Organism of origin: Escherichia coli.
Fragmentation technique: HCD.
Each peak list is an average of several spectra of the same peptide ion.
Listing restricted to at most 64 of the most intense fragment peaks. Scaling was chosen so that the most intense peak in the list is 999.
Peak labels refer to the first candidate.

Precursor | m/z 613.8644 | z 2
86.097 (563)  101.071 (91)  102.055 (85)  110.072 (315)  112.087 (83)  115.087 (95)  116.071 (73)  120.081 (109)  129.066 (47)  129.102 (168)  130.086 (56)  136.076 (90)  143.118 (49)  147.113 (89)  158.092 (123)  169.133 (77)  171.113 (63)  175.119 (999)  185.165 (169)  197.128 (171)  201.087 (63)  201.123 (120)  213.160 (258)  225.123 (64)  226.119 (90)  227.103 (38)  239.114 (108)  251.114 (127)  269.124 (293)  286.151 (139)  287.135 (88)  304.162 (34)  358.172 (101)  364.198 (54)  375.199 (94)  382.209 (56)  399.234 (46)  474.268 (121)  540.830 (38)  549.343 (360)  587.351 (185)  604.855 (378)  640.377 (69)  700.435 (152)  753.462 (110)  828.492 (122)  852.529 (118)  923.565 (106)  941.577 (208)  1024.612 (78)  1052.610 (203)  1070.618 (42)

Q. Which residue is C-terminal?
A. Arginine, written R.

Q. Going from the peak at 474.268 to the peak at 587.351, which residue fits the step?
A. Here the gap is 113.083, a match for leucine or isoleucine (L/I) with its residue mass of 113.084.

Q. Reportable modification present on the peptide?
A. Modifications to report: none.

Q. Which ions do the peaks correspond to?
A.
  175.119 y1
  86.097 immonium L/I
  604.855 precursor-18^2
  549.343 y9^2
  269.124 b2-17
  213.160 int(IV)
  941.577 y8
  1052.610 b9
  587.351 y5
  185.165 int(IV-28)
  700.435 y6
  286.151 b2
  158.092 y1-17
  828.492 y7
  474.268 y4
  852.529 b7
  753.462 b6
  923.565 b8
  358.172 y3-17
  375.199 y3
  101.071 immonium Q
  287.135 y2-17
  102.055 a1
  112.087 immonium R-17
  1024.612 a9
  640.377 b5
  201.087 int(AE)
  171.113 int(VA)
  382.209 b3-17
  143.118 int(VA-28)
  399.234 b3
  540.830 y9-17^2
  304.162 y2

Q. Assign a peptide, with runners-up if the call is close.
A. ERLQIIVAER (0.99)

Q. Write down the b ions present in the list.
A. b2, b3, b5, b6, b7, b8 and b9.

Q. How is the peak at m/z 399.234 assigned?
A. m/z 399.234, ion b3, the first 3 residues (ERL), charge 1+.

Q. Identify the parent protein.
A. Cell division topological specificity factor (minE, P0A734), residues 20 to 29.

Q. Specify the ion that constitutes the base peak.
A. mz=175.119; ion=y1; description=the last residue (R), charge 1+